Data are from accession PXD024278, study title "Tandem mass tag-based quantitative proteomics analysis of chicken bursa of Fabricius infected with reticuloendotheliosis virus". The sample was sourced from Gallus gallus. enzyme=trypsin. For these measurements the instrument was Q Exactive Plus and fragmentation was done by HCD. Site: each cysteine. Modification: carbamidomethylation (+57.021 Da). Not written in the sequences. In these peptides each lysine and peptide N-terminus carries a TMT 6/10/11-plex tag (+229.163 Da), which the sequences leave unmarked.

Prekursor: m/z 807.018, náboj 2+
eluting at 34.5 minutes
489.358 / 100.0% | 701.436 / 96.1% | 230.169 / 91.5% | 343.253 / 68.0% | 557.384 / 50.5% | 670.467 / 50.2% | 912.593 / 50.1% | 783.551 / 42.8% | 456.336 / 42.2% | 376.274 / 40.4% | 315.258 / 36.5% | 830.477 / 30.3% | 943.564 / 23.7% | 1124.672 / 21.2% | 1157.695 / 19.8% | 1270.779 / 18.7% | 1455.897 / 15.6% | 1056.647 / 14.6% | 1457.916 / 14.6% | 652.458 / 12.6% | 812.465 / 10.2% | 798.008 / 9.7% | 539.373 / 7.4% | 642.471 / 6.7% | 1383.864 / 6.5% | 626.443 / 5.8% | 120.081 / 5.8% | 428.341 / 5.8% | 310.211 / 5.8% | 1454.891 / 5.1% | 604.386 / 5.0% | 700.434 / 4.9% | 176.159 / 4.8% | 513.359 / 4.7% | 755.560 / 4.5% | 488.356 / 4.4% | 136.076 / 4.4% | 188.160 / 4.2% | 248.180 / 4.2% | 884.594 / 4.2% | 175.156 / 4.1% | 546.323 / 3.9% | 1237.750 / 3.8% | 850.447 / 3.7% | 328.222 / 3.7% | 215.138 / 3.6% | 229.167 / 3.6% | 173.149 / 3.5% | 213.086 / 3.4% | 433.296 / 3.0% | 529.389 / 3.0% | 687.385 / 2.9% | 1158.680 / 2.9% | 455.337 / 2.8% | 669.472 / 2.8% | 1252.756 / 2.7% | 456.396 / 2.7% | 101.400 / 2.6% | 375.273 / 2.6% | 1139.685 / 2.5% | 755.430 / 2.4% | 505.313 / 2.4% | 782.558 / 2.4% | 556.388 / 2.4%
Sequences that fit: {"ILTLIEPDIK": "firm"}
PTMs: only the fixed ones
Molecular formula: C70[13C]8H135N13[15N]2O20
Calculated monoisotopic mass: 1612.0217 Da
Explained intensity: 87%
From protein: AHNAK nucleoprotein 2 (AHNAK2, A0A8V0ZIT5)
Location: 6316-6325
Organism: Gallus gallus
Precursor neutral mass: 1612.021 Da
Fragment annotation: 489.358 (y2); 701.436 (y4); 230.169 (tag ion); 343.253 (b1); 557.384 (b3); 670.467 (b4); 912.593 (b6); 783.551 (b5); 456.336 (b2); 376.274 (y1); 315.258 (a1); 830.477 (y5); 943.564 (y6); 1124.672 (b8); 1157.695 (y8); 1270.779 (y9); 1056.647 (y7); 652.458 (b4-H2O); 812.465 (y5-H2O); 798.008 (prec-H2O++); 539.373 (b3-H2O); 642.471 (a4); 428.341 (a2); 310.211 (internal-LTL-H2O); 604.386 (y3); 755.560 (a5); 884.594 (a6); 1237.750 (b9); 328.222 (internal-LTL); 215.138 (internal-LT); 213.086 (internal-PD); 529.389 (a3); 1252.756 (y9-H2O); 1139.685 (y8-H2O)